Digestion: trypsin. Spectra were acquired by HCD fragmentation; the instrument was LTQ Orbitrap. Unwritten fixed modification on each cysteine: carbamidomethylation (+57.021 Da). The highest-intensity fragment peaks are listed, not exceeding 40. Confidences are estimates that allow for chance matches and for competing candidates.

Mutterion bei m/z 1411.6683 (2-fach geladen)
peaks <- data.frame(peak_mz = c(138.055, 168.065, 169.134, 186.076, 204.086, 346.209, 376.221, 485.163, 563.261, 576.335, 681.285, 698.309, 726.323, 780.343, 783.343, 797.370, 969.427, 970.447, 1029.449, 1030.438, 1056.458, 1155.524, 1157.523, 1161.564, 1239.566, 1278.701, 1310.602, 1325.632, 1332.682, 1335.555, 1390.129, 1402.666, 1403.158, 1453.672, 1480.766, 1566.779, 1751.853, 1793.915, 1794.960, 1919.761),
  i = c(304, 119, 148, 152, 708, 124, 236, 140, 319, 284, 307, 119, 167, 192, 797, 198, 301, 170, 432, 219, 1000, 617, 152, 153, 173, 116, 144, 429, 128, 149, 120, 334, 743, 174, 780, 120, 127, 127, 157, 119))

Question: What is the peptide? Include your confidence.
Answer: QGDSGGPVVCNGQLQGIVSWGYGCAQK
Assignment confidence: 90%

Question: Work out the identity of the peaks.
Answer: {"1056.458": "y9+", "783.343": "y7+", "1403.158": "parent-H2O++ 13C", "1155.524": "y10+", "1325.632": "y12+", "1402.666": "parent-H2O++", "563.261": "y5+", "681.285": "b8-NH3+", "969.427": "y8+", "797.370": "b9+", "780.343": "b9-NH3+", "1453.672": "y13+", "726.323": "y6+", "1310.602": "y25-NH3++", "485.163": "b6-NH3+", "1751.853": "y16+", "346.209": "y3+", "1566.779": "y14+", "698.309": "b8+"}

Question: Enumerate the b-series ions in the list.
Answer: b8 and b9.

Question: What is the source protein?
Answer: Putative trypsin-6 (PRSS3P2, Q8NHM4), residues 197 to 223 (not unique: other genes encoding it, 1).